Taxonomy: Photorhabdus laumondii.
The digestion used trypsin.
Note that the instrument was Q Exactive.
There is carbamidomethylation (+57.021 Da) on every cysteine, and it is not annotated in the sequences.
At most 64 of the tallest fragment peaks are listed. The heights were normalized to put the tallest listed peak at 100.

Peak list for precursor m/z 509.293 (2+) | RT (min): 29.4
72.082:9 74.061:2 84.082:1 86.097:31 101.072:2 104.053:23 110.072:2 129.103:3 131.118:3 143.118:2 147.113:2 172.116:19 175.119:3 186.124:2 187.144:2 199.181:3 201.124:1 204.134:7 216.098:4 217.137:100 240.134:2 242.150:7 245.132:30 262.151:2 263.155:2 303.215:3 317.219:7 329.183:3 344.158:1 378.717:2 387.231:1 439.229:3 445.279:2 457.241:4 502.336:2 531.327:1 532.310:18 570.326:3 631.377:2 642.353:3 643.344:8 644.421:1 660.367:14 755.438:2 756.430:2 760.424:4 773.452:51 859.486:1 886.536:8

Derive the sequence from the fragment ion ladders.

The precursor ion at m/z 509.293 carries charge 2+, so its neutral mass is 1016.571 Da.

Starting from water plus a proton (19.018), the y series reads from the C-terminus:
y1 147.113: +128.095 = K
y2 204.134: +57.021 = G
y3 317.219: +113.085 = L/I
y4 445.279: +128.060 = Q
y5 532.310: +87.031 = S
y6 660.367: +128.057 = Q
y7 773.452: +113.085 = L/I
y8 886.536: +113.084 = L/I
What is left from the last y ion to MH+: 131.04 = M

Result: MILQSQLGK, 1016.569 Da (calculated). The mass differences alone cannot distinguish L from I.

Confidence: 0.99
Interpreted peaks: 84.082 -> imm K-17; 86.097 -> imm L/I; 101.072 -> imm Q; 104.053 -> imm M; 129.103 -> y1-18; 147.113 -> y1; 186.124 -> y2-18; 204.134 -> y2; 216.098 -> internal QS; 217.137 -> a2; 242.150 -> internal LQ; 245.132 -> b2; 317.219 -> y3; 329.183 -> internal LQS; 344.158 -> internal QSQ; 378.717 -> y7-17^2+; 387.231 -> y7^2+; 445.279 -> y4; 457.241 -> internal LQSQ; 532.310 -> y5; 642.353 -> y6-18; 643.344 -> y6-17; 660.367 -> y6; 755.438 -> y7-18; 756.430 -> y7-17; 773.452 -> y7; 886.536 -> y8